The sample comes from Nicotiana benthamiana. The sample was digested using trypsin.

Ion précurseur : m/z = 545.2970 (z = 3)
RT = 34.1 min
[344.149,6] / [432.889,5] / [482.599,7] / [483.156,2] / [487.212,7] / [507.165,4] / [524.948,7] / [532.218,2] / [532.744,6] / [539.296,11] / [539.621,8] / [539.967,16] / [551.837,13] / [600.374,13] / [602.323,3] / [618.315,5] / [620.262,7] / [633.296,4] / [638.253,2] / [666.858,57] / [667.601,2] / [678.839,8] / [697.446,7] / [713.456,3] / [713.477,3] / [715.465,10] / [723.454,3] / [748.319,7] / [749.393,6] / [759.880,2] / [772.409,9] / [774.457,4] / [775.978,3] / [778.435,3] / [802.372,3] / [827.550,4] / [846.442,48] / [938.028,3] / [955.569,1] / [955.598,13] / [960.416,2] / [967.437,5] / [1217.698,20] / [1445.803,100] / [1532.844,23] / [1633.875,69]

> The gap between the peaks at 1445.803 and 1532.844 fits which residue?
For a gap of 87.041, the match is serine (S), with residue mass 87.032.

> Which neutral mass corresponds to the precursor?
By the relation M = (m/z − 1.00728) × 3, M is 1632.869 Da.

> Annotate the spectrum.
{"y5": 600.374, "y6": 713.477, "y8": 955.598, "y9^2": 551.837, "y10": 1217.698, "y11^2": 666.858, "y12": 1445.803, "y13": 1532.844, "b5": 532.218, "precursor-H2O^3": 539.296, "precursor-NH3^3": 539.621, "int. IDD": 344.149}

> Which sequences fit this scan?
TSIDDFEIIKPISR
Certainty: very high

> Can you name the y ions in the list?
y5, y6, y8, y9, y10, y11, y12 and y13.

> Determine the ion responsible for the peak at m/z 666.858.
The peak at m/z 666.858 comes from y11^2, that is, the last 11 residues (DDFEIIKPISR), charge 2+.

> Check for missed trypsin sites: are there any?
No missed sites.

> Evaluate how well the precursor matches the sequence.
A theoretical m/z of 545.2980 puts the error at -1.9 ppm.